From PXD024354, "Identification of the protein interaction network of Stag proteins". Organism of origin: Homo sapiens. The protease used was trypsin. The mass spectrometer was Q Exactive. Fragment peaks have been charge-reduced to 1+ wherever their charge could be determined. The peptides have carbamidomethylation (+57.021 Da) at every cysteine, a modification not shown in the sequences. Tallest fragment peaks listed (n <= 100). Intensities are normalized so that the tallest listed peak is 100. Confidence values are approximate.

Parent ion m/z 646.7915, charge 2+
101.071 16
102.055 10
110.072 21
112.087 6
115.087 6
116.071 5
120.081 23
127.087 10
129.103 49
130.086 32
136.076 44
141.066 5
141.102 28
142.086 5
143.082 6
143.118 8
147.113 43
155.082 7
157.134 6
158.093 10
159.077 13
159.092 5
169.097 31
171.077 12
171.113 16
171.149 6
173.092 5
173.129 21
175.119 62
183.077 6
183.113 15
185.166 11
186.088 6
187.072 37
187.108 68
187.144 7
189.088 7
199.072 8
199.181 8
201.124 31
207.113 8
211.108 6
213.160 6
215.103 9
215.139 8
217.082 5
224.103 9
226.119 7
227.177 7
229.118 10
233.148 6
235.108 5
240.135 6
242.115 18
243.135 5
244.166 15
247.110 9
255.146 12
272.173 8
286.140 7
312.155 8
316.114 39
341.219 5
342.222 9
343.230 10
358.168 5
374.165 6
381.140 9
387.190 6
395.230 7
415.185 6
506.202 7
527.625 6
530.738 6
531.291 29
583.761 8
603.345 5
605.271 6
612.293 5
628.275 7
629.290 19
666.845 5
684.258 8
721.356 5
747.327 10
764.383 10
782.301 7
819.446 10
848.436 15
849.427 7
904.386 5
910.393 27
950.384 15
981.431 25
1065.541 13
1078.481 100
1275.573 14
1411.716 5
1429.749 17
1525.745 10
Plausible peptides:
- DVPAYSQDTFK with a sodium ion in place of a proton (+21.982 Da) (unlocalised) - 0.90
Protein match: Dolichyl-diphosphooligosaccharide--protein glycosyltransferase subunit 1 (RPN1, P04843); Residues: 205-215; Species: Homo sapiens; Measured neutral mass: 1291.568 Da
Assignments: 101.071 = Imm-Q | 120.081 = Imm-F | 129.103 = y1-H2O | 130.086 = y1-NH3 | 136.076 = Imm-Y | 147.113 = y1 | 187.108 = a2 | 215.103 = b2 | 312.155 = b3 | 374.165 = y6++ | 395.230 = y3 | 530.738 = y9-H2O++ | 684.258 = internal-PAYSQD[Cation:Na] | 747.327 = y6 | 910.393 = y7 | 981.431 = y8 | 1078.481 = y9